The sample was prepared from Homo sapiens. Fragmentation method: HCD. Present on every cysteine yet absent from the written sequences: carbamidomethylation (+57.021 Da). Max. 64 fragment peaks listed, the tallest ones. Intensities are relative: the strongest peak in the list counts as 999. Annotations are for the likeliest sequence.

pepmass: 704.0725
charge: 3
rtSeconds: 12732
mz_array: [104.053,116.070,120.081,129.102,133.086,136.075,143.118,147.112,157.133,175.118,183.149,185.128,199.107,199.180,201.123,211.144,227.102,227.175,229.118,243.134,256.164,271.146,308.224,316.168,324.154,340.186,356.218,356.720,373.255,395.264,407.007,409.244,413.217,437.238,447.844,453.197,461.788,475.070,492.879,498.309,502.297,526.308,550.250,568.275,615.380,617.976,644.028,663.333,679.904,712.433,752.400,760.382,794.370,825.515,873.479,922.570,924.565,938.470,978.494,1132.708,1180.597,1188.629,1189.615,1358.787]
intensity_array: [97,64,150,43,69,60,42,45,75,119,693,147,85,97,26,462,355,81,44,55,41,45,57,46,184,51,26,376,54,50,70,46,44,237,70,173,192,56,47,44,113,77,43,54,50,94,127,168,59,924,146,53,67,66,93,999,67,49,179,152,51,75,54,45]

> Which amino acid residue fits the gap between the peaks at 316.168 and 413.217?
Measured gap 97.049 versus residue mass 97.053: a match to proline (P).

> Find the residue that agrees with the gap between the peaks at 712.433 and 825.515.
The step is 113.082; leucine or isoleucine (L/I) has residue mass 113.084 and matches it.

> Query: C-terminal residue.
R, arginine.

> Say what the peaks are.
922.570	y8
712.433	y6
183.149	internal PL-CO
211.144	internal PL
356.720	y6^2+
227.102	internal PE
437.238	internal PLPE
461.788	y8^2+
324.154	internal PEP
978.494	b9
453.197	internal PEPE
663.333	internal PLPEPE
1132.708	y10
185.128	b2
752.400	b7
175.118	y1
502.297	y4
104.053	imm(M)
199.107	internal PE-CO
526.308	b5
157.133	a2
1188.629	b11
825.515	y7
679.904	y12^2+
243.134	internal LE
373.255	y3
340.186	internal LPE
615.380	y5
316.168	b3
413.217	b4
498.309	a5
229.118	internal EV
550.250	internal PEPEP
201.123	internal EV-CO

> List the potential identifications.
LAMPLPEPEPLPLPLEVVR (firm)

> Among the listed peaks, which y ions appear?
y1, y3, y4, y5, y6, y7, y8, y10 and y12.

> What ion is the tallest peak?
m/z 922.570 is y8: the last 8 residues (PLPLEVVR), charge 1+.

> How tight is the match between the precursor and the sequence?
Using the theoretical m/z of 704.0709, one obtains an error of +2.3 ppm.